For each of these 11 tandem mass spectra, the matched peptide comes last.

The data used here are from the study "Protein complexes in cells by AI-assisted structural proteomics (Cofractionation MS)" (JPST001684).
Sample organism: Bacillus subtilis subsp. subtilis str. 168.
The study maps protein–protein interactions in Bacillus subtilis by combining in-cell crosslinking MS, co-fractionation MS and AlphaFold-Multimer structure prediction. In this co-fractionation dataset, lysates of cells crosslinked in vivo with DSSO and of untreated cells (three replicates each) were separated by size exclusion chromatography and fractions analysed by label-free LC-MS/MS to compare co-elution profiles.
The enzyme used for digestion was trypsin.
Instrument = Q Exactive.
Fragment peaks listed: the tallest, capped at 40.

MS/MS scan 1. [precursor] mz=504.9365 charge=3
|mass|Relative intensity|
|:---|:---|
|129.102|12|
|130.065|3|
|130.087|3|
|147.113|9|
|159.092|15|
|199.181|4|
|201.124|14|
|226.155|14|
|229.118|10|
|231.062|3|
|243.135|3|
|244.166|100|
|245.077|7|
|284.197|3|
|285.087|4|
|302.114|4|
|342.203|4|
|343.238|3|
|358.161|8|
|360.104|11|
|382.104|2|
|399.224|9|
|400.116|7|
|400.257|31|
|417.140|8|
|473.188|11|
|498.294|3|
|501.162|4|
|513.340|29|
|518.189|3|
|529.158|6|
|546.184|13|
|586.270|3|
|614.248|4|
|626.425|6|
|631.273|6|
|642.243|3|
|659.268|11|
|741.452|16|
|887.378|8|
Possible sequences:
1) WDDELLDILGVPK - 99%
Modified residues: none
Elemental formula: C70H109N15O22
Peak annotations: 129.102 is y1-H2O, 130.087 is y1-NH3, 147.113 is y1, 159.092 is imm W, 201.124 is internal-LD-CO, 226.155 is y2-H2O, 229.118 is internal-LD, 231.062 is internal-DD, 243.135 is internal-EL, 244.166 is y2, 245.077 is internal-DE, 284.197 is internal-ILG, 302.114 is b2, 342.203 is internal-LLD, 343.238 is y3, 358.161 is internal-DEL, 360.104 is internal-DDE, 399.224 is internal-DILG, 400.257 is y4, 417.140 is b3, 473.188 is internal-DDEL, 513.340 is y5, 518.189 is a4, 546.184 is b4, 626.425 is y6, 631.273 is a5, 659.268 is b5, 741.452 is y7, 887.378 is b7

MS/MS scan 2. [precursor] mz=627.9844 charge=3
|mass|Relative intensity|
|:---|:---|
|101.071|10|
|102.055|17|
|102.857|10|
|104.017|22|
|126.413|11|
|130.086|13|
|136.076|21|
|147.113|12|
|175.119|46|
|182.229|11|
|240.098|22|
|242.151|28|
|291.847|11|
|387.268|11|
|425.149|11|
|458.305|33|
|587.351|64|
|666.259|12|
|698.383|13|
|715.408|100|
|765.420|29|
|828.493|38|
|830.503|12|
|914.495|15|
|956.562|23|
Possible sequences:
1) C[+71.0371]SYATSIEQLQEALVR - 90%
Peak annotations: 101.071 is imm Q, 102.055 is imm E, 136.076 is imm Y, 175.119 is y1, 242.151 is internal-QL, 387.268 is y3, 425.149 is b3, 458.305 is y4, 587.351 is y5, 666.259 is b6-H2O, 698.383 is y6-NH3, 715.408 is y6, 828.493 is y7, 956.562 is y8

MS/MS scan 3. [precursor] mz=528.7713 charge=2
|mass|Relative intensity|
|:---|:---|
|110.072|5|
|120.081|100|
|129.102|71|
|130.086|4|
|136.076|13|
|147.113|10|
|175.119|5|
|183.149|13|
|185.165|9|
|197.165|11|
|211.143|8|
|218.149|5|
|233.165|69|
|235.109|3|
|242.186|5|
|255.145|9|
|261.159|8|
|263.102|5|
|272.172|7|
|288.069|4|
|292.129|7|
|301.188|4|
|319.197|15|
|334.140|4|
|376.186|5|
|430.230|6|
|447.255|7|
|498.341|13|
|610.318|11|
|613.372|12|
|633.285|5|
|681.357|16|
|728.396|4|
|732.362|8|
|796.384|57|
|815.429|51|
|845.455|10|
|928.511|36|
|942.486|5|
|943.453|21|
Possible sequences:
1) LFDAYQTAK - 99%
Modified residues: none
Elemental formula: C49H73N11O15
Peak annotations: 120.081 is imm F, 129.102 is y1-H2O, 130.086 is y1-NH3, 136.076 is imm Y, 147.113 is y1, 218.149 is y2, 233.165 is a2, 235.109 is internal-AY, 261.159 is b2, 263.102 is internal-FD, 292.129 is internal-YQ, 301.188 is y3-H2O, 319.197 is y3, 334.140 is internal-FDA, 376.186 is b3, 430.230 is y4-NH3, 447.255 is y4, 610.318 is y5, 681.357 is y6, 796.384 is y7, 943.453 is y8

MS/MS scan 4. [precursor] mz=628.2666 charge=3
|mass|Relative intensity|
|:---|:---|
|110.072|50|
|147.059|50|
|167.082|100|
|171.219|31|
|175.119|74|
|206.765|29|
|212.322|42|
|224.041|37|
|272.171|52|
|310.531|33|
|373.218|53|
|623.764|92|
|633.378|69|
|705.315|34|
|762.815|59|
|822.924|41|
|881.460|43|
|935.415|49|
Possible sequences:
1) QMVDYC[+71.0371]HTEDC[+71.0371]LQR - 90%
Peak annotations: 110.072 is imm H, 175.119 is y1, 623.764 is y9(2+), 762.815 is y11(2+), 935.415 is y7

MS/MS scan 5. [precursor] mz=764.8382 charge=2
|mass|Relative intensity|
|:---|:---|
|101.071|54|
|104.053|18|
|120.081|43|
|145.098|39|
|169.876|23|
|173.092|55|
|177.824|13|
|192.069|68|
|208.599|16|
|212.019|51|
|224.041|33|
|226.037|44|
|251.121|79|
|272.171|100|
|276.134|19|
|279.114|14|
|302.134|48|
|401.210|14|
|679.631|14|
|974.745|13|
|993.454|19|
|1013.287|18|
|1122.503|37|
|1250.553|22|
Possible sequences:
1) MFQENSDLYEPR - 90%
Modified residues: none
Elemental formula: C66H97N17O23S
Peak annotations: 101.071 is imm Q, 104.053 is imm M, 120.081 is imm F, 251.121 is a2, 272.171 is y2, 276.134 is internal-FQ, 279.114 is b2, 401.210 is y3, 993.454 is y8, 1122.503 is y9, 1250.553 is y10

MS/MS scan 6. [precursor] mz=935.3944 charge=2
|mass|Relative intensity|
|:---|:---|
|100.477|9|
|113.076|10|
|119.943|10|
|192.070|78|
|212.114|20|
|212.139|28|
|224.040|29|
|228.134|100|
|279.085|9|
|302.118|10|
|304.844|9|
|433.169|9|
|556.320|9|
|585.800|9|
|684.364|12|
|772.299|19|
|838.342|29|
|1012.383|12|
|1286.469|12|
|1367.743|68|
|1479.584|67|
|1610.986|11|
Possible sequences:
1) LNVPGM[+15.9949]TEC[+71.0371]PSC[+71.0371]GEM[+15.9949]K - 90%
Peak annotations: 228.134 is b2, 302.118 is internal-PGM[+15.9949], 772.299 is y13(2+), 838.342 is y7, 1012.383 is y8, 1479.584 is y13-CH4SO

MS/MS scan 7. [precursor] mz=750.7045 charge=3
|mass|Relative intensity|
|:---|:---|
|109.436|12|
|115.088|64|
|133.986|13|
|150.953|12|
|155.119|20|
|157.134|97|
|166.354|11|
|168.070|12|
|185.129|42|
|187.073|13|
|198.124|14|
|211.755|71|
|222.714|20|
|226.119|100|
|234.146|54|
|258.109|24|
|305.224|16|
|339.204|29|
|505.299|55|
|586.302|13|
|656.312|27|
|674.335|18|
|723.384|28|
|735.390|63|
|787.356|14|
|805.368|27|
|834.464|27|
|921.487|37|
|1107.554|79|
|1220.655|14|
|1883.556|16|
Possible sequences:
1) AIEQMTMPQLGESVTEGTISK - 90%
Modified residues: none
Elemental formula: C94H160N24O35S2
Peak annotations: 157.134 is a2, 185.129 is b2, 187.073 is internal-GE, 198.124 is internal-PQ-CO, 226.119 is internal-PQ, 234.146 is y2, 258.109 is internal-EQ, 339.204 is internal-PQL, 505.299 is y5, 656.312 is b6-H2O, 723.384 is y14(2+), 735.390 is y7, 787.356 is b7-H2O, 805.368 is b7, 834.464 is y8, 921.487 is y9, 1107.554 is y11, 1220.655 is y12

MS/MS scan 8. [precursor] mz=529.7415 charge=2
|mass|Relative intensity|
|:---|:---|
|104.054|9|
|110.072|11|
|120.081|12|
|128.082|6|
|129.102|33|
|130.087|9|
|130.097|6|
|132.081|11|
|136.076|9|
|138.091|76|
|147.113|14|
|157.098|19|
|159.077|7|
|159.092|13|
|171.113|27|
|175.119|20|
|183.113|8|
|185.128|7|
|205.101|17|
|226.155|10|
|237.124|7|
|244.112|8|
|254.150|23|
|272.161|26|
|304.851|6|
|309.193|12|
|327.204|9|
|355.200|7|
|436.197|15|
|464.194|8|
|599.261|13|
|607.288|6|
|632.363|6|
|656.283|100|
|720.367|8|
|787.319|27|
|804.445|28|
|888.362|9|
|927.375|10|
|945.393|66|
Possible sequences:
1) IGTMGYSC[+71.0371]R - 90%
Peak annotations: 104.054 is imm M, 136.076 is imm Y, 159.077 is internal-GT, 171.113 is b2, 175.119 is y1, 254.150 is b3-H2O, 272.161 is b3, 436.197 is y3, 464.194 is y8-H2O(2+), 599.261 is y4, 656.283 is y5, 787.319 is y6, 927.375 is y8-H2O, 945.393 is y8

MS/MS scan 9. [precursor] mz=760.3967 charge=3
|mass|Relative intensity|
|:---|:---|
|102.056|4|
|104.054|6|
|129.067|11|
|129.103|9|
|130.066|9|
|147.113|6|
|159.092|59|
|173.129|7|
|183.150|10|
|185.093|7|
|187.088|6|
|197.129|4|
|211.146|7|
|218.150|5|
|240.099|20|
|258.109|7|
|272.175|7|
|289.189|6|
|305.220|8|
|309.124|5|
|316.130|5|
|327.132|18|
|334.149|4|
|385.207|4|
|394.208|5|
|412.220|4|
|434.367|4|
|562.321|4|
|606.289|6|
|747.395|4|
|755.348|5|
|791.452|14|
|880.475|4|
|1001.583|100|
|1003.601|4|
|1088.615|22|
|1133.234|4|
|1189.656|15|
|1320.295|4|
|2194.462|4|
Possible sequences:
1) EQSITTMWLTSPLFNQLAAK - 90%
Modified residues: none
Elemental formula: C103H163N25O31S
Peak annotations: 102.056 is a1, 104.054 is imm M, 129.103 is y1-H2O, 147.113 is y1, 159.092 is imm W, 183.150 is internal-PL-CO, 185.093 is internal-SP, 211.146 is internal-PL, 218.150 is y2, 240.099 is b2-H2O, 258.109 is b2, 289.189 is y3, 327.132 is b3-H2O, 791.452 is y7, 1001.583 is y9, 1088.615 is y10, 1189.656 is y11

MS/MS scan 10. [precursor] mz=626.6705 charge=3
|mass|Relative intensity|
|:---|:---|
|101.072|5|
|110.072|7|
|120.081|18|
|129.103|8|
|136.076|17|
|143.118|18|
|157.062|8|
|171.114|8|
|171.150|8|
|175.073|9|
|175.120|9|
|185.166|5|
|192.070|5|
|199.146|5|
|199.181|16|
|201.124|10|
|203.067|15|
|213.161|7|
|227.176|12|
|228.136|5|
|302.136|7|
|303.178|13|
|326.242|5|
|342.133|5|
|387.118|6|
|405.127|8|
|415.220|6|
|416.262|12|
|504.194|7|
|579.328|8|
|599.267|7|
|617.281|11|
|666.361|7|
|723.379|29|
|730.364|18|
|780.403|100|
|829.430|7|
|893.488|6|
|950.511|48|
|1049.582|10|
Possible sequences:
1) SDSDVLLVVGIGGSYLGAR - 99%
Modified residues: none
Elemental formula: C82H136N22O28
Peak annotations: 136.076 is imm Y, 143.118 is internal-GI-CO, 171.114 is internal-GI, 171.150 is internal-VV-CO, 175.073 is a2, 175.120 is y1, 185.166 is internal-VL-CO, 199.146 is internal-VV, 199.181 is internal-LL-CO, 203.067 is b2, 213.161 is internal-VL, 227.176 is internal-LL, 228.136 is internal-GIG, 302.136 is internal-SDV, 303.178 is y3, 326.242 is internal-VLL, 387.118 is b4-H2O, 405.127 is b4, 415.220 is internal-SDVL, 416.262 is y4, 504.194 is b5, 579.328 is y5, 599.267 is b6-H2O, 617.281 is b6, 666.361 is y6, 723.379 is y7, 730.364 is b7, 780.403 is y8, 829.430 is b8, 893.488 is y9, 950.511 is y10, 1049.582 is y11

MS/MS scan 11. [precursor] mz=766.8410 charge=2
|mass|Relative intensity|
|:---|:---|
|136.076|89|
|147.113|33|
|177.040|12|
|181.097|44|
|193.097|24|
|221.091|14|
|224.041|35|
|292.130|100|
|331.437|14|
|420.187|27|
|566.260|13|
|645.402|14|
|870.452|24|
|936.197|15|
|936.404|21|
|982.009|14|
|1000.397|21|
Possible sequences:
1) YQQISMTDGM[+15.9949]ASGK - 85%
2) YQQISM[+15.9949]TDGMASGK - 5%
Modified residues: oxidation on M10
Elemental formula: C62H101N17O24S2
Peak annotations under the best match: 136.076 is imm Y, 147.113 is y1, 292.130 is b2, 420.187 is b3, 566.260 is y6, 936.404 is y10-CH4SO